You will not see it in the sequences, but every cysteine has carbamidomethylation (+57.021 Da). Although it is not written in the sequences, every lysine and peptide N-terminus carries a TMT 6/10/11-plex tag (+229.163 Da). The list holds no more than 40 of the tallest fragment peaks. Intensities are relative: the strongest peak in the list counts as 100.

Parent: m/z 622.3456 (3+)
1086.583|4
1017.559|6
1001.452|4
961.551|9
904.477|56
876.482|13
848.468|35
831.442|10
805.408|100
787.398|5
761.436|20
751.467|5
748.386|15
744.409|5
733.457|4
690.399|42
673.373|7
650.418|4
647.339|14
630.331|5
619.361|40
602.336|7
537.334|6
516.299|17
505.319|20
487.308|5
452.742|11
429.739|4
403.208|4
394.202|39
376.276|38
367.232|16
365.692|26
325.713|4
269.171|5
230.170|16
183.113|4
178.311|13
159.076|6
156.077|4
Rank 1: AGGTMTGVLSAANEK [very high, 99%]
Modified residues: only the fixed ones
Chemical formula: C73[13C]8H139N19[15N]2O26S
Mass error: +1.1 ppm
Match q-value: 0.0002
Neutral mass: 1864.015 Da
Annotation:
* 805.408 = b7
* 904.477 = b8
* 690.399 = y4
* 619.361 = y3
* 376.276 = y1
* 848.468 = y6
* 505.319 = y2
* 761.436 = y5
* 516.299 = b4
* 230.170 = whole tag
* 748.386 = b6
* 647.339 = b5
* 876.482 = a8
* 831.442 = y6-NH3
* 961.551 = y7
* 673.373 = y4-NH3
* 602.336 = y3-NH3
* 1017.559 = b9
* 159.076 = int. GT
* 787.398 = b7-H2O
* 487.308 = y2-H2O
* 744.409 = y5-NH3
* 1086.583 = b10-H2O

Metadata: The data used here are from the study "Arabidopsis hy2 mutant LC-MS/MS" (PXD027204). Species of origin: Arabidopsis thaliana. Sample conditions: strain: Col-4; material: seedlings; genotype: wild type; medium: half-strength Murashige and Skoog, 1% sucrose, agar; fraction: 5. The peptides come from proteins digested with trypsin. The peptide ions were fragmented by HCD; the mass spectrometer was Orbitrap Fusion Lumos.